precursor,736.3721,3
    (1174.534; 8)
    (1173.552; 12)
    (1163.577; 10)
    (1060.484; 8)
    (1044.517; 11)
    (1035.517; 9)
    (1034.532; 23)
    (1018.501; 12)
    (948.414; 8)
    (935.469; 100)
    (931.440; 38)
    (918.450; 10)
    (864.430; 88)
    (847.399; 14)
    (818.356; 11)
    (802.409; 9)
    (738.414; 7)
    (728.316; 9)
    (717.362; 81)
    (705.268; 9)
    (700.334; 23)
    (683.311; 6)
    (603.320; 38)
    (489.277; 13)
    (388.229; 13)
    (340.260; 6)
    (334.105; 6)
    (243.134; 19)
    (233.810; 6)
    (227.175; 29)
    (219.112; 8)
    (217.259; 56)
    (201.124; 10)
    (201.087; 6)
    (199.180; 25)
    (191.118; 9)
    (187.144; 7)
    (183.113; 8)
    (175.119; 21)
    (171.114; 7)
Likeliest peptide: LLLEAM[Oxidation]DELEVAFNNTNVR (prob. 0.99)
Calculated mass: 2206.0940 Da
Share of listed intensity explained: 76%
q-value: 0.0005
Neutral mass: 2206.094 Da
Fragment assignments: 171.114 -> VA internal, 175.119 -> y1, 191.118 -> AF-28 internal, 199.180 -> a2, 201.087 -> EA internal, 219.112 -> AF internal, 227.175 -> b2, 243.134 -> LE internal, 334.105 -> AM[Oxidation]D internal, 340.260 -> b3, 388.229 -> y3, 489.277 -> y4, 603.320 -> y5, 700.334 -> y6-17, 717.362 -> y6, 847.399 -> y7-17, 864.430 -> y7, 918.450 -> y8-17, 931.440 -> b8, 935.469 -> y8, 1034.532 -> y9, 1044.517 -> b9, 1163.577 -> y10

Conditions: This one is from Homo sapiens. Conditions of this sample: material: cells; extract: streptavidin pull-down of biotinylated proteins. Peptides were produced with trypsin as the protease. The experiment used Q Exactive HF as its mass spectrometer. Fragment peaks have been charge-reduced to 1+ wherever their charge could be determined.